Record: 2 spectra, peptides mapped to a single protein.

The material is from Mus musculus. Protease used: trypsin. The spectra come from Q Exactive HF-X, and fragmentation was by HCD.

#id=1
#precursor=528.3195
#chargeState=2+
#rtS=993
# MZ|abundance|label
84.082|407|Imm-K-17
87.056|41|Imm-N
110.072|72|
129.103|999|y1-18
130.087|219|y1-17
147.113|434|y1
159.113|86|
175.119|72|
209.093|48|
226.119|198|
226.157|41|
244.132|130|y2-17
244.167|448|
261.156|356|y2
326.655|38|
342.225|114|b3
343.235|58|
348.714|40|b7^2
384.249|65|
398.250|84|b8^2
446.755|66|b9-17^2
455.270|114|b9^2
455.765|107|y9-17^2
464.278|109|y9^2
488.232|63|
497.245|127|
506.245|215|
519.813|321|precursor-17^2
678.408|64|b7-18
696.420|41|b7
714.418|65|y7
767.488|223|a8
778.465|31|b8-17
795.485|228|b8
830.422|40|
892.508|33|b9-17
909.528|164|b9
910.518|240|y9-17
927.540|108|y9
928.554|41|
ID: KGRPIGSVNK (99%)

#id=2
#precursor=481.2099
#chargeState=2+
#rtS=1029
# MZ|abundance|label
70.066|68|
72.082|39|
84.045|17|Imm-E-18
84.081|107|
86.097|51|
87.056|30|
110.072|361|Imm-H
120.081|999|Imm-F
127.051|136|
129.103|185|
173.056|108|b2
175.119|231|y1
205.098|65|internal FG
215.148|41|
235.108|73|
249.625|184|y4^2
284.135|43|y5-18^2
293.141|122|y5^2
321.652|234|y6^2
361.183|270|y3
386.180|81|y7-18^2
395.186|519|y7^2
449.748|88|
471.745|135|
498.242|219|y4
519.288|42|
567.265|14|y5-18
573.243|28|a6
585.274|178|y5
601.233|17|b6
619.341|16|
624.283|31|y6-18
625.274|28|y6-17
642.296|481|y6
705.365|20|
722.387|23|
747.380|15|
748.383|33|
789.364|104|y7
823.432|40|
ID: GDFGSHGER (99%)

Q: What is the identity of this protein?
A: Transcription factor 20 (Tcf20, Q9EPQ8).